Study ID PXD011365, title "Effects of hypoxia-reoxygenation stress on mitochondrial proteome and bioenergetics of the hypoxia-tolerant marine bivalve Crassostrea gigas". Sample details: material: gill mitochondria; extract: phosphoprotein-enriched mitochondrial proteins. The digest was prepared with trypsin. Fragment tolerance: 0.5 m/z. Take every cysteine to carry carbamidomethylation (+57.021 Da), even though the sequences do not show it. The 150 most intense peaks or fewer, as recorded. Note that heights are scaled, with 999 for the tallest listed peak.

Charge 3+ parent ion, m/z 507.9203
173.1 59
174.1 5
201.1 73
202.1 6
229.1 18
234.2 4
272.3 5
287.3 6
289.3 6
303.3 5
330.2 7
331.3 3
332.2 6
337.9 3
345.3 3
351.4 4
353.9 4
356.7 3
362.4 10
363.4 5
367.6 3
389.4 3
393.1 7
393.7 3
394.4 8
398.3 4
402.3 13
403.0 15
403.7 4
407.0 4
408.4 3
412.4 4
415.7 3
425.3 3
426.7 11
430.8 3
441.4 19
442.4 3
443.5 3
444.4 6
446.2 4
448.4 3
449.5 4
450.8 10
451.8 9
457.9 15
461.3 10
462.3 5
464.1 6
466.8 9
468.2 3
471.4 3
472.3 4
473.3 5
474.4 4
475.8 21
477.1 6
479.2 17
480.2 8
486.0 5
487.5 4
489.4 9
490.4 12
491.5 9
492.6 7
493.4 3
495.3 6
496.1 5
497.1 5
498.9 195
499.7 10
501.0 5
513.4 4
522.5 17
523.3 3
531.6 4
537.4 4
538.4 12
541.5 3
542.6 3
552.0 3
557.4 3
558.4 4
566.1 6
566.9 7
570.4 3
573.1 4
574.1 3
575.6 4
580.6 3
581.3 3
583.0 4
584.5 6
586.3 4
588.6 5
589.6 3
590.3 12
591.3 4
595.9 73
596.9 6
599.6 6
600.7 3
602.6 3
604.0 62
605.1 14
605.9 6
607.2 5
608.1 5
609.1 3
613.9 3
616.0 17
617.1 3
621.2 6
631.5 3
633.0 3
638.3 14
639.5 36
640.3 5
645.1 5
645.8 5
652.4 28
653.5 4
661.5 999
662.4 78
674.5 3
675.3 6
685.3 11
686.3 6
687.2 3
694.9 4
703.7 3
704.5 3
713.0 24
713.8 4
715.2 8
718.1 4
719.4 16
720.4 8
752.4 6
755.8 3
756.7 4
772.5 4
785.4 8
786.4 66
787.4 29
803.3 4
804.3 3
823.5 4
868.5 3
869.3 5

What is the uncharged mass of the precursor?
1520.739 Da [(m/z − 1.00728) × 3].

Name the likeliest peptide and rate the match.
SLMDKVEEEVQSK
Match probability: 99%

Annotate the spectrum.
| m/z | ion |
|---|---|
| 173.1 | a2 |
| 201.1 | b2 |
| 595.9 | y10^2 |
| 652.4 | y11-H2O^2 |
| 661.5 | y11^2 |
| 786.4 | b7-NH3 |
| 787.4 | b7-NH3 M+1 |

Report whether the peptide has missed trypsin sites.
1, namely after K5.

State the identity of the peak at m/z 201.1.
m/z 201.1 is labelled b2, which refers to the first 2 residues (SL), charge 1+.